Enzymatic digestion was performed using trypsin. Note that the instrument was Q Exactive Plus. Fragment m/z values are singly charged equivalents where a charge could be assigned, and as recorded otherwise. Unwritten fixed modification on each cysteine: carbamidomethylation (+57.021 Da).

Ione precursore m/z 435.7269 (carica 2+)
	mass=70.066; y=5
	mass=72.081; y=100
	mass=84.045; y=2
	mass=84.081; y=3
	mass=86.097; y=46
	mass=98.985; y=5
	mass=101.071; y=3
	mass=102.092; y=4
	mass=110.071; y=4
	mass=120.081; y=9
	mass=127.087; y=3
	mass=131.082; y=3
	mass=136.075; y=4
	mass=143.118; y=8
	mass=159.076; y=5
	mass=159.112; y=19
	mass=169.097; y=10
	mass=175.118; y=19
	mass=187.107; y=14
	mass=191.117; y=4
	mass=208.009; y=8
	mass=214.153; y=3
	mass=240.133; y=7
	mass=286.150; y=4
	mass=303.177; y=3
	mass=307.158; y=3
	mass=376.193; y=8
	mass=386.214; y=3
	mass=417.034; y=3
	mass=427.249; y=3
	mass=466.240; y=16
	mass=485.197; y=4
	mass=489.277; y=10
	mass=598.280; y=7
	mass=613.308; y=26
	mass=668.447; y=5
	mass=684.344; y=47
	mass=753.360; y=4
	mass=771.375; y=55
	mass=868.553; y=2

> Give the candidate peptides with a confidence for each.
VSAFYQR - 0.99

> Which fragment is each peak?
imm(V) 72.08
y6 771.38
y5 684.34
y4 613.31
a2 159.11
y1 175.12
y3 466.24
b2 187.11
b2-H2O 169.10
imm(F) 120.08
b3-H2O 240.13
int. SA 159.08
y6-H2O 753.36
y2-NH3 286.15
imm(Y) 136.08
int. SA-CO 131.08
y2 303.18
imm(Q) 101.07
y4 2+ 307.16
imm(Q-NH3) 84.05